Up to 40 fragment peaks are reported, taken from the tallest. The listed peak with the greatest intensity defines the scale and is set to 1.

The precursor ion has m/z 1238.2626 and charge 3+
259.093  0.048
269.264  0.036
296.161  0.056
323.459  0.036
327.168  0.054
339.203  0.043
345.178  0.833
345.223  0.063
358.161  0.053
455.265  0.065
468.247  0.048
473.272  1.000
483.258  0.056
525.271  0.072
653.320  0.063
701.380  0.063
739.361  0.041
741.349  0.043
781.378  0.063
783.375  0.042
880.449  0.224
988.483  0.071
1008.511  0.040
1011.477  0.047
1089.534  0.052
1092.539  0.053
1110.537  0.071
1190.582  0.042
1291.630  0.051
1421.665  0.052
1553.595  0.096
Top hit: ETPPTTQQQVQQSGPAAVEESVETTTGTEEVKPTGA (good, 90%)
Chemical formula: C154H250N42O64; Monoisotopic mass: 3711.7599 Da; Error: +1.6 ppm; Bond coverage: 9 of 35; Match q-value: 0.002; Organism: Sordaria macrospora; Stretches of unproven order: E1-Q9, Q11-E23, G27-E29, E30-V31, P33-A36
Explained peaks: 345.178 y4+, 473.272 y5+, 701.380 y7+, 988.483 y10+, 1089.534 y11+, 1190.582 y12+, 1291.630 y13+, 1011.477 b9+, 1110.537 b10+, 327.168 y4-H2O+, 455.265 y5-H2O+, 1092.539 b10-H2O+, 259.093 internal EE, 296.161 internal TPP, 339.203 internal PAAV, 358.161 internal VEE, 653.320 internal PPTTQQ

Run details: The sample was prepared from Sordaria macrospora. Proximity labeling (BioID) with a smaller miniTurboID biotin ligase was tested in the filamentous fungus Sordaria macrospora, using the STRIPAK interactor SCI1 as bait. Strains expressing SCI1-TurboID, SCI1-miniTurboID (complementing a sci1 deletion) or free TurboID (control) were grown in three biological replicates, and biotinylated proteins were enriched and identified by label-free LC-MS. Conditions of this sample: material: mycelium, biotin affinity-enriched proteins; medium: Biomalt maize medium. Digestion: trypsin. The experiment used Q Exactive HF as its mass spectrometer. Fragment m/z values are singly charged equivalents where a charge could be assigned, and as recorded otherwise.